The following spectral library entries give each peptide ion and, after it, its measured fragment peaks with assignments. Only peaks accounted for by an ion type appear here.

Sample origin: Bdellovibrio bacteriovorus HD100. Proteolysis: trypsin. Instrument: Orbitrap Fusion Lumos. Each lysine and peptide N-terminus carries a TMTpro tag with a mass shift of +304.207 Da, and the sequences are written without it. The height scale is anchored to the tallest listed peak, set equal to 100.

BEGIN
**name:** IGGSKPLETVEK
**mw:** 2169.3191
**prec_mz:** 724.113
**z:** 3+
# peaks
305.213,55 <cleaved tag>
390.303,34 <a(1)>
418.297,100 <b(1)>
451.319,72 <y(1)>
526.340,62 <b(5)^2>
580.361,39 <y(2)>
631.408,20 <b(7)^2>
679.430,20 <y(3)>
695.929,43 <b(8)^2>
746.453,29 <b(9)^2>
780.475,41 <y(4)>
860.509,19 <b(11)^2>
877.018,41 <y(11)^2>
909.520,18 <y(5)>
1119.656,58 <y(7)>
END
Match probability: 0.99